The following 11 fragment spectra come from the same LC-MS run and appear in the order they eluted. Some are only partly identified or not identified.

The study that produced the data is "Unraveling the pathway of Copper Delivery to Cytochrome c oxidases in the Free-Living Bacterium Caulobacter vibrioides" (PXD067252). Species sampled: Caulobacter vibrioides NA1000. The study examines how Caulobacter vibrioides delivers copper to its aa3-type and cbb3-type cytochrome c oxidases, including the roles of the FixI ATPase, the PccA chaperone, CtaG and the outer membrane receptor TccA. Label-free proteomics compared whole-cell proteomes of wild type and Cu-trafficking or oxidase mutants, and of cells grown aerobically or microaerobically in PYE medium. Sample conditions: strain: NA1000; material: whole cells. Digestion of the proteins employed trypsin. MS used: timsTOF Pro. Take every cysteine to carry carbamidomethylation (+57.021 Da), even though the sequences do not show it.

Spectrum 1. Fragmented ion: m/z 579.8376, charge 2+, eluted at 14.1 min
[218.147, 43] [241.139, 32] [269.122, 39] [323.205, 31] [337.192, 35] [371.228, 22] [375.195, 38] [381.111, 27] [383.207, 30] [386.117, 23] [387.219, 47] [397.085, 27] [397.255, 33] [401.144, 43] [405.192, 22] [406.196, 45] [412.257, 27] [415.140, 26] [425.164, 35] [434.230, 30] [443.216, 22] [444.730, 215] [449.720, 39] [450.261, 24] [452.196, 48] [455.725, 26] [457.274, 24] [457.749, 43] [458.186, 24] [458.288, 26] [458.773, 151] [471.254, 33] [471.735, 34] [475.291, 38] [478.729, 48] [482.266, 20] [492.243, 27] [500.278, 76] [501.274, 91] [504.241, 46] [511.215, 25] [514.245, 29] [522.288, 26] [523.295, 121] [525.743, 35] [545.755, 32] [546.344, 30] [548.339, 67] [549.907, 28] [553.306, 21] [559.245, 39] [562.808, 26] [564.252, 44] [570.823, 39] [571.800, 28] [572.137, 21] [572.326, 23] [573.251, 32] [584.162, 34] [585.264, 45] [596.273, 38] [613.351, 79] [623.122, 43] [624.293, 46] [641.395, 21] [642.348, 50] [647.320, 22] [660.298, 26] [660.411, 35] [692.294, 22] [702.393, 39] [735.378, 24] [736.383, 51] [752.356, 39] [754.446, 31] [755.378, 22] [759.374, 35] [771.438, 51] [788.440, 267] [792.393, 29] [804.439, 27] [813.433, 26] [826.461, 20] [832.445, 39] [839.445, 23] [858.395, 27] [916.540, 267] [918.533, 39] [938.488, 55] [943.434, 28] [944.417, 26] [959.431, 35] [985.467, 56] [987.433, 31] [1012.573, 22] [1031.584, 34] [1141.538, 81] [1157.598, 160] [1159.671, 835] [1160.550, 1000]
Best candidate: LEKELAEAKK (prob. 99%)
Explained intensity: 20%; Backbone bonds with an ion: 8 of 9
Identified fragments: 475.291 = y4, 788.440 = y7, 916.540 = y8, 458.773 = y8^2, 523.295 = y9^2, 371.228 = b3, 500.278 = b4, 613.351 = b5, 813.433 = b7, 1012.573 = b9, 457.274 = y4-H2O, 641.395 = y6-H2O, 450.261 = y8-NH3^2, 482.266 = b4-H2O, 434.230 = b8-NH3^2, 570.823 = p-H2O^2

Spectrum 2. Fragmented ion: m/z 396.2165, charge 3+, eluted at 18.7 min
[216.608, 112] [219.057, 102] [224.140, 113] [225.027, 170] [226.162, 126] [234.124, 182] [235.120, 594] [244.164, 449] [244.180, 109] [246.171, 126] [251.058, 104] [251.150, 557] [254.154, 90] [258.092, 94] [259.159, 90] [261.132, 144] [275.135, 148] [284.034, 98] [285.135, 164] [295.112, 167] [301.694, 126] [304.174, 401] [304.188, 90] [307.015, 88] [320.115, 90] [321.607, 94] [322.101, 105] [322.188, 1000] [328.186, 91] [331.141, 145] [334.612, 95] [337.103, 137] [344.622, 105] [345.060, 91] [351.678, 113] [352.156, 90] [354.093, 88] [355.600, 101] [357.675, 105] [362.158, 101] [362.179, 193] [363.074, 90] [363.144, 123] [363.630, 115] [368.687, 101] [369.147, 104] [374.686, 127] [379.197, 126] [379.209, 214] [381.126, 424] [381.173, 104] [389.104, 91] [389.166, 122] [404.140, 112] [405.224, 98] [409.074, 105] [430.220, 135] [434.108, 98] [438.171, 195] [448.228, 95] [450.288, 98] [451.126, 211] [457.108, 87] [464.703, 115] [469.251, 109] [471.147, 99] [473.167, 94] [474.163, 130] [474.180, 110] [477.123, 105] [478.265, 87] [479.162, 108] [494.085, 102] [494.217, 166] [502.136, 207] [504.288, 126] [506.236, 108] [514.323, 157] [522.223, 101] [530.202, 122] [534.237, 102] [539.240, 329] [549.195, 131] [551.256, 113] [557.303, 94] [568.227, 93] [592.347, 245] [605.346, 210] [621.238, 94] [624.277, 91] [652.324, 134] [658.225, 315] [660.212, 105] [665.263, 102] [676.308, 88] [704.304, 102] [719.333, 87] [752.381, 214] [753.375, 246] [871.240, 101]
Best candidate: LHALCGYKPK (prob. 99%)
Explained intensity: 20%; Backbone bonds with an ion: 6 of 9
Identified fragments: 244.164 = y2, 592.347 = y5, 752.381 = y6, 251.150 = b2, 322.188 = b3, 652.324 = b6, 304.174 = b3-H2O

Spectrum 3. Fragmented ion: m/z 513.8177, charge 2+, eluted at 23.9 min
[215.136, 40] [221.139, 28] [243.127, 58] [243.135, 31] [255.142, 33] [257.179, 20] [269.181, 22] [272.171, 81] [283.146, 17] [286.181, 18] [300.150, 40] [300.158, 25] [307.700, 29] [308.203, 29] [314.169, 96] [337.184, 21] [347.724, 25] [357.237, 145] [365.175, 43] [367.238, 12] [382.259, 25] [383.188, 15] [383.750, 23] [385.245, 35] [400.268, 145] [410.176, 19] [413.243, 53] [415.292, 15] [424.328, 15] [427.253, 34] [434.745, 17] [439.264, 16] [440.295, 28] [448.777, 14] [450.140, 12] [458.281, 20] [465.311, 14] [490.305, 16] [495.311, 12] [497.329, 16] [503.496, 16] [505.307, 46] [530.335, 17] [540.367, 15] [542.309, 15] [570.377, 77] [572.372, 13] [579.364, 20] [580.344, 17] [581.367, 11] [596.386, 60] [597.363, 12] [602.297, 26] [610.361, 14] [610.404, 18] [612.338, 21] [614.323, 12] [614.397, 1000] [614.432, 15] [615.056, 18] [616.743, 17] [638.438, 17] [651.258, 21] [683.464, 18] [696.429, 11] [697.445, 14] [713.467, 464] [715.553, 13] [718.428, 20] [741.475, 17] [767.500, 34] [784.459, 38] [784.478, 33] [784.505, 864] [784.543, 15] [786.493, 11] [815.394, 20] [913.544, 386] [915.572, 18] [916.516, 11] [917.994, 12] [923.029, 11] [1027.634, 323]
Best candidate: LEAVTLKPR (prob. 99%)
Explained intensity: 70%; Backbone bonds with an ion: 7 of 8
Identified fragments: 272.171 = y2, 400.268 = y3, 257.179 = y4^2, 614.397 = y5, 307.700 = y5^2, 713.467 = y6, 357.237 = y6^2, 784.505 = y7, 913.544 = y8, 243.135 = b2, 314.169 = b3, 413.243 = b4, 255.142 = y2-NH3, 382.259 = y3-H2O, 596.386 = y5-H2O, 597.363 = y5-NH3, 383.750 = y7-H2O^2, 215.136 = a2, 385.245 = a4, 505.307 = p-NH3^2, 300.158 = internal EAV

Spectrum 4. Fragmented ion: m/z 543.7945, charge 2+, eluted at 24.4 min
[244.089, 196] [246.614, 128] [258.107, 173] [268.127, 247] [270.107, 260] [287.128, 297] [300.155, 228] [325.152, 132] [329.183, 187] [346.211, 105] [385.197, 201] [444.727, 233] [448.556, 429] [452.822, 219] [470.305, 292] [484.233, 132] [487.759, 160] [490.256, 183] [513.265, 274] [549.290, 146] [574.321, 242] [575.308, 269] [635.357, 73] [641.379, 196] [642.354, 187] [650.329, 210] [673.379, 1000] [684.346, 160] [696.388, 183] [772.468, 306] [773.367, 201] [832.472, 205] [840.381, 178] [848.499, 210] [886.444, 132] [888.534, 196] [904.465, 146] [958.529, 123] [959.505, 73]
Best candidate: GADAVVVEAAGK (prob. 99%)
Explained intensity: 33%; Backbone bonds with an ion: 6 of 11
Identified fragments: 346.211 = y4, 574.321 = y6, 673.379 = y7, 772.468 = y8, 958.529 = y10, 244.089 = b3, 513.265 = b6, 329.183 = y4-NH3, 258.107 = internal ADA, 300.155 = internal VEA

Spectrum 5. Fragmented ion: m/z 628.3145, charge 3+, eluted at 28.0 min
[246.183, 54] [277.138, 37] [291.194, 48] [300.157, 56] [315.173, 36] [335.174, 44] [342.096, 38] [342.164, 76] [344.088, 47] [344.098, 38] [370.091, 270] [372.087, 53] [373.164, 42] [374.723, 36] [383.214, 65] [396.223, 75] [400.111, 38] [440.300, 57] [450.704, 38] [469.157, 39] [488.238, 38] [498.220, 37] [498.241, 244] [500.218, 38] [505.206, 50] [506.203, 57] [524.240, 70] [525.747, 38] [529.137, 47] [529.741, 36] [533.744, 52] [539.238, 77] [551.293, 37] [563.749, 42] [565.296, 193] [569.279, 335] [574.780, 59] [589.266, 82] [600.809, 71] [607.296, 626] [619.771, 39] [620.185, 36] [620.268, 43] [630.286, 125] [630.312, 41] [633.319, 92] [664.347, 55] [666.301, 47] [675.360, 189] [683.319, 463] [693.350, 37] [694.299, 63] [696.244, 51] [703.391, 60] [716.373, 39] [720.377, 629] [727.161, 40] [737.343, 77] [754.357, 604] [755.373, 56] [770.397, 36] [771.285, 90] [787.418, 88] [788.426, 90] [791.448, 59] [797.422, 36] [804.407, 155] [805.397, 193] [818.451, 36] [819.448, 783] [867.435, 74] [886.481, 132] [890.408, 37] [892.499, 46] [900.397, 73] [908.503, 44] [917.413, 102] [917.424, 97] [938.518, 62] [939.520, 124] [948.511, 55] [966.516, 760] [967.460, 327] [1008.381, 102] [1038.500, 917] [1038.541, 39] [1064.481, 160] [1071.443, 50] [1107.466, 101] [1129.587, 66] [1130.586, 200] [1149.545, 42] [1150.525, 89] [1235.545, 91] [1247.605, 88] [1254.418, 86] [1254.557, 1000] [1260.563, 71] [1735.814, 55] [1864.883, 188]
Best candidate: THRPDIVFYANADAHR (prob. 65%); or THRPDLVFYANADAHR (prob. 30%)
I/L variants: identical fragment masses.
Identified fragments for the first candidate: 383.214 = y3, 498.241 = y4, 569.279 = y5, 683.319 = y6, 342.164 = y6^2, 754.357 = y7, 917.424 = y8, 1064.481 = y9, 607.296 = b5, 720.377 = b6, 819.448 = b7, 966.516 = b8, 1129.587 = b9, 565.296 = b9^2, 600.809 = b10^2, 693.350 = b12^2, 666.301 = y6-NH3, 900.397 = y8-NH3, 450.704 = y8-NH3^2, 524.240 = y9-NH3^2, 630.312 = y11-NH3^2, 948.511 = b8-H2O, 791.448 = a7, 938.518 = a8

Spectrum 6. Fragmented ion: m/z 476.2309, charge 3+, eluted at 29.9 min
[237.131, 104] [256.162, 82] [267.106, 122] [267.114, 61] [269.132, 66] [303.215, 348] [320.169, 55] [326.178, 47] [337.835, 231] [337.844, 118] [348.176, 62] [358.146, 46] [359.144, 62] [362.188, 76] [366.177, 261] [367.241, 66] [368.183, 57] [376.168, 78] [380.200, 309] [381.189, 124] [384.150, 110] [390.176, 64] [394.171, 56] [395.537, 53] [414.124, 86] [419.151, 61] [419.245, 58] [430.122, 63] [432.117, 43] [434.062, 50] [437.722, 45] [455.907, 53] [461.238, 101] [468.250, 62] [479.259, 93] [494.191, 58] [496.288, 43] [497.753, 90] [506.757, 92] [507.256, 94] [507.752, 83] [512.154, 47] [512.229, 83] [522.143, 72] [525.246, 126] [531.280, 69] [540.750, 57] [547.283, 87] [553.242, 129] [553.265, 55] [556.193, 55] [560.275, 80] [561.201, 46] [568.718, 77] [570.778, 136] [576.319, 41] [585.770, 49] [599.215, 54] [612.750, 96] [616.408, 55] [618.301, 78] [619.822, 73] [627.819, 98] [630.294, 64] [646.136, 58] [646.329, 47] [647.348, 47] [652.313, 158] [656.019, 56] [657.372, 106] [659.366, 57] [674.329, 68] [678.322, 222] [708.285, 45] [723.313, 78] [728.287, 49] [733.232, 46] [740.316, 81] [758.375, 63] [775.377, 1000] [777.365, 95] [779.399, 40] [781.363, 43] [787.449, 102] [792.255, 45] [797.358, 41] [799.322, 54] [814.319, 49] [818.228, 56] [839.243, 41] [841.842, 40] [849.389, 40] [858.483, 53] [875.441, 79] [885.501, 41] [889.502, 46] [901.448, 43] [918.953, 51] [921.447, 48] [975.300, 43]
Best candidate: [Acetyl]-MIEHVPMEDKR (prob. 99%)
Explained intensity: 31%; Backbone bonds with an ion: 6 of 10
Identified fragments: 303.215 = y2, 547.283 = y4, 678.322 = y5, 775.377 = y6, 437.722 = y7^2, 570.778 = y9^2, 553.242 = b4, 652.313 = b5, 269.132 = b2-H2O, 366.177 = b6-H2O^2, 525.246 = a4, 358.146 = internal PME, 479.259 = internal IEHV

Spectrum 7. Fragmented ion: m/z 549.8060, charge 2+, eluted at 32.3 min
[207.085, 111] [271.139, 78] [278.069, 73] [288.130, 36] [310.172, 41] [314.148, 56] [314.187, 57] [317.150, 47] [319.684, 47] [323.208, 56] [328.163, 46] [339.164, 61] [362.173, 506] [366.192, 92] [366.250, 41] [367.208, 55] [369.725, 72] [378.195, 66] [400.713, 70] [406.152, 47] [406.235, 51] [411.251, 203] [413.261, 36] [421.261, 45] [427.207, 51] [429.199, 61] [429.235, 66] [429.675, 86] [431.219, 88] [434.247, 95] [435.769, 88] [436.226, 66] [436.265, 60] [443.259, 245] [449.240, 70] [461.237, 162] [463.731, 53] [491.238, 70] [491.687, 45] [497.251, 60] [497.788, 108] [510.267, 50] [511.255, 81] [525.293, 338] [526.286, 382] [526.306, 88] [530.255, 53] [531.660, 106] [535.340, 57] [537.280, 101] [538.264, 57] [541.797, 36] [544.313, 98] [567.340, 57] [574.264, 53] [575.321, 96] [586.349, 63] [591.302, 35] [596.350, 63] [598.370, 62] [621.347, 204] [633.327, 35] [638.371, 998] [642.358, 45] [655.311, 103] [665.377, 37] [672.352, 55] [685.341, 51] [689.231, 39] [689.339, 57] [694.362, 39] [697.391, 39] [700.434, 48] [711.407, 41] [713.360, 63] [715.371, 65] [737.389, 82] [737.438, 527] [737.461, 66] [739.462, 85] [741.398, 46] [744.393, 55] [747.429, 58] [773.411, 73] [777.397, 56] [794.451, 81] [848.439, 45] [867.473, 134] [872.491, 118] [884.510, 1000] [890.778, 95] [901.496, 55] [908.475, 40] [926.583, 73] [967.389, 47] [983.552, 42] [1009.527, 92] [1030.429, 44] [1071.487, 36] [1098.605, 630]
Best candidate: DVFVLNHVR (prob. 99%)
Explained intensity: 45%; Backbone bonds with an ion: 5 of 8
Identified fragments: 411.251 = y3, 525.293 = y4, 638.371 = y5, 319.684 = y5^2, 737.438 = y6, 884.510 = y7, 362.173 = b3, 461.237 = b4, 621.347 = y5-NH3, 867.473 = y7-NH3, 434.247 = y7-NH3^2, 1098.605 = p

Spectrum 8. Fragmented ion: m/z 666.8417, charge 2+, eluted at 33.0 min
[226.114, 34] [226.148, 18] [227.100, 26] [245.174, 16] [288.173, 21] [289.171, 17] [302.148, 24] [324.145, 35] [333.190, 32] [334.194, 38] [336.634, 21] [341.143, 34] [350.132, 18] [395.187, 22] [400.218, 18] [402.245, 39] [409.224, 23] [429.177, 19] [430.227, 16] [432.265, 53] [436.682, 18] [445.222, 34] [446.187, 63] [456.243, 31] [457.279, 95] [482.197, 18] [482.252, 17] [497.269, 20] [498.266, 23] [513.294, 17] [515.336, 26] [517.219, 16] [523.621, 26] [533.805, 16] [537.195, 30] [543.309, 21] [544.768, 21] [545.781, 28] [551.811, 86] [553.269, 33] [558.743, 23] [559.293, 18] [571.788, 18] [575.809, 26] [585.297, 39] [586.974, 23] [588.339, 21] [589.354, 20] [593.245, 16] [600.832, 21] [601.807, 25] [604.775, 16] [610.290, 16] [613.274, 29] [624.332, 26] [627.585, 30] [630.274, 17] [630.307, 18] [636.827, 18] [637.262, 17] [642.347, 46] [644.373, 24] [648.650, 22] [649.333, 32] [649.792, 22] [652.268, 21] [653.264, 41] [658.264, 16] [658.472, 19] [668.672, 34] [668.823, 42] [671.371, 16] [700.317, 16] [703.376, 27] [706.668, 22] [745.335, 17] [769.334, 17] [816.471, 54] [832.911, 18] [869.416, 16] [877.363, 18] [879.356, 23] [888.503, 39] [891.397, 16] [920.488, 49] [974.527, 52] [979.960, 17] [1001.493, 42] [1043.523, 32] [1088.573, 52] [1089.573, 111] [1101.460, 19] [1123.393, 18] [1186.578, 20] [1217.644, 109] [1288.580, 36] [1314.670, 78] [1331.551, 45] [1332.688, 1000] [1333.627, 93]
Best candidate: DDKSAIDGVVWK (prob. 99%)
Explained intensity: 17%; Backbone bonds with an ion: 10 of 11
Identified fragments: 333.190 = y2, 432.265 = y3, 588.339 = y5, 703.376 = y6, 816.471 = y7, 974.527 = y9, 551.811 = y10^2, 1217.644 = y11, 446.187 = b4, 517.219 = b5, 630.307 = b6, 745.335 = b7, 1186.578 = b11, 400.218 = y7-NH3^2, 543.309 = y10-NH3^2, 341.143 = b3-H2O, 613.274 = b6-NH3

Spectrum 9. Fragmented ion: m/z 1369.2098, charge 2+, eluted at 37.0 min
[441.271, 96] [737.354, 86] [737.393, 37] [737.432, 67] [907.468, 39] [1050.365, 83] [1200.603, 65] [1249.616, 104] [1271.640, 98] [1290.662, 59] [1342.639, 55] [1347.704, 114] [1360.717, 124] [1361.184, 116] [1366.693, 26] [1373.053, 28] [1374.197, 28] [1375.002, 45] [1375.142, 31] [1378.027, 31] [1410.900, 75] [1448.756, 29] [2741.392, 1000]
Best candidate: ELVVPAQPKDPDAQPAETEFVTISR (prob. 60%)
Identified fragments: 1448.756 = y13, 441.271 = b4, 737.432 = b7, 1360.717 = b13, 1271.640 = b12-H2O

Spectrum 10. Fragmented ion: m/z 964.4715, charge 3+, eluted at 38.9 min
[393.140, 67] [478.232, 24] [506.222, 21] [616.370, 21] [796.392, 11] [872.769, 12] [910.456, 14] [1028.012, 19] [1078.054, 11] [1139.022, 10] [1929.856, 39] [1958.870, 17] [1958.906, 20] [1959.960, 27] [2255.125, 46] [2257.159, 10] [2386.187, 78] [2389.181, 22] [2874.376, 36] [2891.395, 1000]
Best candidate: YNDIMTVDTTHQVFSSDAHLGGITIR (prob. 60%)
Identified fragments: 616.370 = y6, 1028.012 = y19^2, 2255.125 = y21, 2386.187 = y22, 393.140 = b3, 506.222 = b4, 2891.395 = p

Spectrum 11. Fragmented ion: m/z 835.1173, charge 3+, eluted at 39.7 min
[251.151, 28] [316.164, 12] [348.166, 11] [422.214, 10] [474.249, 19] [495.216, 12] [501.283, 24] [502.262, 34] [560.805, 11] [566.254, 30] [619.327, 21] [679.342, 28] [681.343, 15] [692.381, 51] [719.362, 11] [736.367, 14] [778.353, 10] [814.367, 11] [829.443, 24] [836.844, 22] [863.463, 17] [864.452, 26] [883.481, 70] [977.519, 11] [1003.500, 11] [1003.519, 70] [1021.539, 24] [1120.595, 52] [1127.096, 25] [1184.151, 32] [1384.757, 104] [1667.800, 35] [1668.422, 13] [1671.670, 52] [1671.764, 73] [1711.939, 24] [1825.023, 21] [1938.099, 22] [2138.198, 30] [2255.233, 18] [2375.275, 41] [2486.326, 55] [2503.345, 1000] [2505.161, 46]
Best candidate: HLDEAILATGVPFAGKPGHGQFLK (prob. 90%)
Explained intensity: 71%; Backbone bonds with an ion: 10 of 23
Identified fragments: 883.481 = y8, 692.381 = y13^2, 1711.939 = y17, 1825.023 = y18, 1938.099 = y19, 2138.198 = y21, 1127.096 = y22^2, 251.151 = b2, 495.216 = b4, 566.254 = b5, 679.342 = b6, 863.463 = b8, 1021.539 = b10, 1120.595 = b11, 560.805 = b11^2, 348.166 = b3-H2O, 1003.519 = b10-H2O, 502.262 = b10-H2O^2, 829.443 = p-NH3^3, 2503.345 = p, 316.164 = internal PFA, 501.283 = internal PFAGK